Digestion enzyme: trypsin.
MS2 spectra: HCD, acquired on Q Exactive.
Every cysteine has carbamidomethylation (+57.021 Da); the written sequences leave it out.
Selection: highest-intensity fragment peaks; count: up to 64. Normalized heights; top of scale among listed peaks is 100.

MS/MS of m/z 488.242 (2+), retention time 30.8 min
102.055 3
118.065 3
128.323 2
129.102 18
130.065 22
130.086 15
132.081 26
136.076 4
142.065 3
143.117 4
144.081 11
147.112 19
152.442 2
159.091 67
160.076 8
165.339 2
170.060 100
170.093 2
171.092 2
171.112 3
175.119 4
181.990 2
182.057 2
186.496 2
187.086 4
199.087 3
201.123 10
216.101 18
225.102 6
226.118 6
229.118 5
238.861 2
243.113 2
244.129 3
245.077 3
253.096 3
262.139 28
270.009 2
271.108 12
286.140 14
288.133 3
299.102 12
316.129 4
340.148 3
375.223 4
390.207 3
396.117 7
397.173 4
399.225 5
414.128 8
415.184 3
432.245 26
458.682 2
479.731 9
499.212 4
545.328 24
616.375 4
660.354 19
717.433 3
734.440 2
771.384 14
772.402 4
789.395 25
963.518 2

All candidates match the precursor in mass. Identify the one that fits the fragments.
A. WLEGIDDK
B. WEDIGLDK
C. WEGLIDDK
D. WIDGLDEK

Candidate B.

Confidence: confident
Fragment matches:
  102.055 E immonium
  129.102 y1-H2O
  130.086 y1-NH3
  143.117 internal IG-CO
  147.112 y1
  159.091 W immonium
  171.112 internal IG
  201.123 internal DI-CO
  229.118 internal DI
  244.129 y2-H2O
  245.077 internal ED
  262.139 y2
  286.140 internal DIG
  288.133 a2
  316.129 b2
  375.223 y3
  399.225 internal DIGL
  415.184 internal EDIG
  432.245 y4
  479.731 p-NH3++
  545.328 y5
  660.354 y6
  771.384 y7-H2O
  789.395 y7